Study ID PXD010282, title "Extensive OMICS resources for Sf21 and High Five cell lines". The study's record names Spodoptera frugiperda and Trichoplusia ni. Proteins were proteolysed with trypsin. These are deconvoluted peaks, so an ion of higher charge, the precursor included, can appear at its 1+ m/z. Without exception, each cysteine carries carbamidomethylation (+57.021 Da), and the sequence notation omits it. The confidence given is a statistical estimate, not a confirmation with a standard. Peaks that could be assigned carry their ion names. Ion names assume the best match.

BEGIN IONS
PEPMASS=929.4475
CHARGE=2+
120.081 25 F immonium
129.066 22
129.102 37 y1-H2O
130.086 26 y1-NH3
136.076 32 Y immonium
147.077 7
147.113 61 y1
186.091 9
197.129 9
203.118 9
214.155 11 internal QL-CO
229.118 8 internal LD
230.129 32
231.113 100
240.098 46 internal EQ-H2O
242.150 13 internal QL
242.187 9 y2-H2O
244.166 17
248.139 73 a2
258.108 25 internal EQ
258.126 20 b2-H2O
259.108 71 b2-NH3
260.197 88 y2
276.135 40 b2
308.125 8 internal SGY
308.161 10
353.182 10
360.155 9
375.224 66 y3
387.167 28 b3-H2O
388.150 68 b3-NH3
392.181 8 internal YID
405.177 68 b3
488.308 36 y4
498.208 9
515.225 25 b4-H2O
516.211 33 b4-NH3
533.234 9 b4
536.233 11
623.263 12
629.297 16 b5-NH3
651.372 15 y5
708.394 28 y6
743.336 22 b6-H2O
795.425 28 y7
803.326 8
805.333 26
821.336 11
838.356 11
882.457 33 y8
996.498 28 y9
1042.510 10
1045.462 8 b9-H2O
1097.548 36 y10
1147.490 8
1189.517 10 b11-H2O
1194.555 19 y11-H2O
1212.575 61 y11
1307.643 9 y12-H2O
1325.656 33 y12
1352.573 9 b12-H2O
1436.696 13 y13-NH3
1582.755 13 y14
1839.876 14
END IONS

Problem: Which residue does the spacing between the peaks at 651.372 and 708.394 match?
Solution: Difference 57.022, in line with glycine (G) (residue mass 57.021).

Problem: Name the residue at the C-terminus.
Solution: Lysine, symbol K.

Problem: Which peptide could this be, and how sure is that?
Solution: QFEQLDTNSSGYIDLK 99%

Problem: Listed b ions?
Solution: b2, b3 and b4.

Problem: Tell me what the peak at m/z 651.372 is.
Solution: The ion y5 accounts for m/z 651.372: the last 5 residues (YIDLK), charge 1+.